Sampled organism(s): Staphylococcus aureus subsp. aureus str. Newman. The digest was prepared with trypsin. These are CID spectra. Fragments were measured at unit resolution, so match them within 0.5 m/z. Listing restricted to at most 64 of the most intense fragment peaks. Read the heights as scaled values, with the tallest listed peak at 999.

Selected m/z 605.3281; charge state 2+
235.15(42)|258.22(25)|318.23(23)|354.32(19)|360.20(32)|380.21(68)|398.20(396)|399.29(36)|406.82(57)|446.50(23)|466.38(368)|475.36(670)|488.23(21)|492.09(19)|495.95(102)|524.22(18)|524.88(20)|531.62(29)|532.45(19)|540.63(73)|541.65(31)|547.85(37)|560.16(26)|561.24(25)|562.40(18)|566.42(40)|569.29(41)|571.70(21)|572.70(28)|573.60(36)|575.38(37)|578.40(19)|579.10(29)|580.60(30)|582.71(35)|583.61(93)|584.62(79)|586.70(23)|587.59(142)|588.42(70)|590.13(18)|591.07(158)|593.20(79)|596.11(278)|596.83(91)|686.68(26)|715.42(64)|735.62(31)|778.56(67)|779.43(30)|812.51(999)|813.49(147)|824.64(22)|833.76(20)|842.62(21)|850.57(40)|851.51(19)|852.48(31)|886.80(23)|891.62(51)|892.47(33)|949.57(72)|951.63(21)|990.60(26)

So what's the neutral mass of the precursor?
The m/z less the proton mass (1.00728), all multiplied by 2, is 1208.642 Da.

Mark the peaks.
- 360.20: y3
- 488.23: y4
- 715.42: y6
- 812.51: y7
- 406.82: y7++
- 949.57: y8
- 475.36: y8++
- 398.20: b3
- 850.57: b7
- 380.21: b3-H2O
- 596.11: parent-H2O++
- 399.29: b3 isotope
- 813.49: y7 isotope
- 851.51: b7 isotope

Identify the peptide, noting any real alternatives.
* FLHPNLQGQR (99%)